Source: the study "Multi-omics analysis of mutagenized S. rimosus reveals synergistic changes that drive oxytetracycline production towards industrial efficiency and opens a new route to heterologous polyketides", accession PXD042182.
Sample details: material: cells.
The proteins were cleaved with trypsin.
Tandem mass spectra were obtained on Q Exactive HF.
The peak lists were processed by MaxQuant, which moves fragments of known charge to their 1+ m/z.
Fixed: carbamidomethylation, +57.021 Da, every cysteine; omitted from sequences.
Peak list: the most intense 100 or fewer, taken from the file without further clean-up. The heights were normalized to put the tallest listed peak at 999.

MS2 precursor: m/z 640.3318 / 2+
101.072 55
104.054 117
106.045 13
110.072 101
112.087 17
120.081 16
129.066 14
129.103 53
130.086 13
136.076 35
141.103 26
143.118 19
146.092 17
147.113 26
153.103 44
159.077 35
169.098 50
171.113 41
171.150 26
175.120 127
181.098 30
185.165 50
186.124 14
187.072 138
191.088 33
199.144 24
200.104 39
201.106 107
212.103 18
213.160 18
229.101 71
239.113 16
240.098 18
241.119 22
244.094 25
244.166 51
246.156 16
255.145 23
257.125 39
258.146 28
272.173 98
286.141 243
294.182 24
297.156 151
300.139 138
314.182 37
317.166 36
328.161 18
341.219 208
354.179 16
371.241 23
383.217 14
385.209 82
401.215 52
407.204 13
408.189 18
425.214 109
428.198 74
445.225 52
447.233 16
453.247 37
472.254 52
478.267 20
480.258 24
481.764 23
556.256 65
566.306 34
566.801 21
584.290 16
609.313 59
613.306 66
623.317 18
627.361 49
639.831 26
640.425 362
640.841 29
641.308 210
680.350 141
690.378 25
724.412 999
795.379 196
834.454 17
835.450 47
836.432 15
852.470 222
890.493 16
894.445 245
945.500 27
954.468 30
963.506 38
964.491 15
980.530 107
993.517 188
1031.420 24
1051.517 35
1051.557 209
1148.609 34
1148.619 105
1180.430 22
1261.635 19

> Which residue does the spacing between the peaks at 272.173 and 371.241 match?
The spacing comes out at 99.068. That corresponds to valine (V), residue mass 99.068.

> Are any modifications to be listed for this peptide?
Negative.

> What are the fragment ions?
175.120: y1 | 272.173: y2 | 371.241: y3 | 627.361: y6 | 314.182: y6(2+) | 724.412: y7 | 852.470: y8 | 980.530: y9 | 1148.619: y11 | 229.101: b2 | 300.139: b3 | 428.198: b4 | 556.256: b5 | 255.145: y2-NH3 | 835.450: y8-NH3 | 963.506: y9-NH3 | 566.306: y11-NH3(2+) | 201.106: a2 | 129.066: internal GA | 141.103: internal PA-CO | 169.098: internal PA | 200.104: internal AQ | 257.125: internal QQ | 297.156: internal PAQ | 328.161: internal AQQ | 354.179: internal QQP | 425.214: internal PAQQ | 453.247: internal PGAQV | 101.072: Q immonium | 104.054: M immonium | 112.087: R-NH3 immonium

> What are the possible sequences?
MPAQQPGAQVPR, probability 99%

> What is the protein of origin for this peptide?
Cytochrome bc1 complex cytochrome c subunit (qcrC, A0ABY3Z8J7), residues 94 to 105.

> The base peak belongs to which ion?
The m/z 724.412 peak is y7, meaning the last 7 residues (PGAQVPR), charge 1+.